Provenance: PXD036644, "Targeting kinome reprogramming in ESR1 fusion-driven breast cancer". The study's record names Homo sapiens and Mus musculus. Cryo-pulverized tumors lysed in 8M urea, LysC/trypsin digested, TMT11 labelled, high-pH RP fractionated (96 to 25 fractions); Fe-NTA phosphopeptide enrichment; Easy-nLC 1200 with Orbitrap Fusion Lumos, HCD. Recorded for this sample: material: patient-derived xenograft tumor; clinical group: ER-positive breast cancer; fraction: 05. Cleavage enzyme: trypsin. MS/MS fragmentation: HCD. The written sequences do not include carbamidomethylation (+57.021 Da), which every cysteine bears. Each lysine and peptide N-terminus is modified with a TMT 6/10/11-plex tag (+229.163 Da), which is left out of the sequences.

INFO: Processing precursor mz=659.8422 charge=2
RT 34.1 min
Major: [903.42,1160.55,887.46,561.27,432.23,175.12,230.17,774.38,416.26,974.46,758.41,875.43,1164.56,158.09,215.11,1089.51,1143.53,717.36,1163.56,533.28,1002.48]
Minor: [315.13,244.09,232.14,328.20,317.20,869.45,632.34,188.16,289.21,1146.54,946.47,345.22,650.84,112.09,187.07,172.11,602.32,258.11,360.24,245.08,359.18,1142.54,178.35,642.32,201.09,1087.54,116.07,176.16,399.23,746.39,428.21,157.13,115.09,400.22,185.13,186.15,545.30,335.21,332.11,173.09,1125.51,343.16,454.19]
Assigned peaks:
y1 +R 175.12
y2 +G 232.14
y3 +L 345.22
y4 +A 416.26
y5 +E 545.30
y6 +G 602.32
y8 +VG 758.41
y9 +E 887.46
y10 +D 1002.48
b1 +S 317.20
b2 +D 432.23
b3 +E 561.27
b5 +VG 717.36
b6 +G 774.38
b7 +E 903.42
b8 +A 974.46
b9 +L 1087.54
y1-NH3 158.09
y2-NH3 215.11
y3-NH3 328.20
y4-NH3 399.23
y9-H2O 869.45
b4-H2O 642.32
a1 289.21
a3 533.28
a6 746.39
a7 875.43
a8 946.47
precursor-H2O(2+) 650.84
int AL-CO 157.13
int EA-CO 173.09
int AL 185.13
int GE 187.07
int EA 201.09
int GGE 244.09
int DE 245.08
int GEA 258.11
int GGEA 315.13
int EVGG 343.16
imm R-NH3 112.09
intact tag 230.17
Candidate: SDEVGGEALGR
Posterior probability: 99%
Elemental formula: C51[13C]4H92N15[15N]O21; Calculated mass: 1317.6727 Da; Error: -2.2 ppm; Matched intensity: 76%; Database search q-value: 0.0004; Termini: one end was not made by the enzyme; Order not fixed by the main ion series: V4-G5